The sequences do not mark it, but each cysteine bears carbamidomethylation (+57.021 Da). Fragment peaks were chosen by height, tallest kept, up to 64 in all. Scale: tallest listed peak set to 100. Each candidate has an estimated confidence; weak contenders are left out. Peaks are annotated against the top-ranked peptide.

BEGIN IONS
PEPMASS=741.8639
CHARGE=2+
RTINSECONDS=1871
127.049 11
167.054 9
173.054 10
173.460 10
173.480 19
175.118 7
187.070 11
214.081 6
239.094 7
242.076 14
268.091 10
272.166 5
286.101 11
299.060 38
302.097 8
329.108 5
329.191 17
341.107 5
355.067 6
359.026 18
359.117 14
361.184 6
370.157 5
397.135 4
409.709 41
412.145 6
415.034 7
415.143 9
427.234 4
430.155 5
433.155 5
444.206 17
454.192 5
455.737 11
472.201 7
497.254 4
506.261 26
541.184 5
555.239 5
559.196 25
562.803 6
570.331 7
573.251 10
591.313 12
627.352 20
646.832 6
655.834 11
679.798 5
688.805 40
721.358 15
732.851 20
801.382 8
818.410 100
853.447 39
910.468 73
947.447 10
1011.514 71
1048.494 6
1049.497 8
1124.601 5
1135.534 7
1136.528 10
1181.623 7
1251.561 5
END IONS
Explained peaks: b2 at 173.054; y1 at 175.118; internal-EG at 187.070; b3 at 302.097; y3 at 329.191; b4-H2O at 341.107; b4 at 359.117; a5 at 444.206; b5-H2O at 454.192; y9^2+ at 455.737; b5 at 472.201; y10-H2O^2+ at 497.254; y10^2+ at 506.261; b6-H2O at 555.239; y11^2+ at 562.803; y5 at 570.331; b6 at 573.251; y12^2+ at 591.313; y6 at 627.352; y13-H2O^2+ at 646.832; y13^2+ at 655.834; precursor-H2O^2+ at 732.851; y8 at 853.447; y9 at 910.468; y10 at 1011.514; y11 at 1124.601; y12 at 1181.623
Putative IDs:
#1 GDEGLTGPEGP[Oxidation]KGPR (75%)
#2 another sequence or form (25%)

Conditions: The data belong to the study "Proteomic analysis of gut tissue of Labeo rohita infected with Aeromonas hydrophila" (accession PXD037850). The sample was taken from Labeo rohita. The sample: material: intestine tissue; treatment: vehicle (PBS injection); time: 48 hours post infection. The proteins had been digested by trypsin. Acquisition details: instrument Orbitrap Fusion, fragmentation HCD.